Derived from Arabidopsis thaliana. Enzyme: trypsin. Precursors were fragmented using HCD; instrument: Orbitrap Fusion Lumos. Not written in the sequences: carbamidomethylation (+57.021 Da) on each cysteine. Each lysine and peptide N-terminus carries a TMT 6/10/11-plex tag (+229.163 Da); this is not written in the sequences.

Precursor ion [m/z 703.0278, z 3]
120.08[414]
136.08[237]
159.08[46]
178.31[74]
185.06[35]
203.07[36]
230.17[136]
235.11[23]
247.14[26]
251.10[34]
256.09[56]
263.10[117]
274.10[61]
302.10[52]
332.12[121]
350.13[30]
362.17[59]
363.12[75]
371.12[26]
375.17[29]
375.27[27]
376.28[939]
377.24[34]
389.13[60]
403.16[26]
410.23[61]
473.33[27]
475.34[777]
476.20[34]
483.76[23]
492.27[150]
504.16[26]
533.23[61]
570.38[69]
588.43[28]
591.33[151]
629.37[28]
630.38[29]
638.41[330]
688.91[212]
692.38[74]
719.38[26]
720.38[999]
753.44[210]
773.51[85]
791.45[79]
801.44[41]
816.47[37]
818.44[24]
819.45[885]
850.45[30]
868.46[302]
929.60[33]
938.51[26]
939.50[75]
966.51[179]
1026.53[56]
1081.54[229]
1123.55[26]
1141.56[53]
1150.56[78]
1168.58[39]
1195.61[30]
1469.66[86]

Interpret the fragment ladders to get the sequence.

Precursor m/z = 703.0278, charge = 3+, neutral mass = 2106.062 Da.

y ions read from the C-terminal end; the starting point is water plus a proton (19.018):
y1 376.28: +357.26 = K(+229.16)
y2 475.34: +99.06 = V
y3 638.41: +163.07 = Y
y4 753.44: +115.03 = D
y5 868.46: +115.02 = D
y6 939.50: +71.04 = A
y7 1026.53: +87.03 = S
y8 1141.56: +115.03 = D
What remains between the final y ion and the whole peptide (MH+)? 965.51 = a gap of unknown composition

The b-ion series, read from the N-terminus, with a start of 1.007 (one proton):
b1 377.24: +376.23 = F with the terminal +229.16
b2 492.27: +115.03 = D
b3 591.33: +99.06 = V
b4 720.38: +129.05 = E
b5 819.45: +99.07 = V
b6 966.51: +147.06 = F
b7 1081.54: +115.03 = D
b8 1168.58: +87.04 = S
b 1469.66: +301.08 = a gap of unknown composition
MH+ less water exceeds the last b ion by 619.40, corresponding to a gap of unknown composition

With a calculated mass of 2106.056 Da, FDVEVFDSADDYVK is the matched peptide.

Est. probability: 99%
Assignments: 376.28 (y1); 475.34 (y2); 638.41 (y3); 753.44 (y4); 868.46 (y5); 939.50 (y6); 1026.53 (y7); 1141.56 (y8); 377.24 (b1); 492.27 (b2); 591.33 (b3); 720.38 (b4); 819.45 (b5); 966.51 (b6); 1081.54 (b7); 1168.58 (b8); 1469.66 (b11); 850.45 (y5-H2O); 1123.55 (y8-H2O); 801.44 (b5-H2O); 1150.56 (b8-H2O); 692.38 (a4); 791.45 (a5); 938.51 (a6); 159.08 (int(SA)); 185.06 (int(DS-H2O)); 203.07 (int(DS)); 235.11 (int(FD-CO)); 247.14 (int(VF)); 256.09 (int(DSA-H2O)); 263.10 (int(FD)); 274.10 (int(DSA)); 302.10 (int(ADD)); 332.12 (int(FDS-H2O)); 350.13 (int(FDS)); 362.17 (int(VFD)); 389.13 (int(DSAD)); 120.08 (F immonium); 136.08 (Y immonium); 230.17 (whole tag)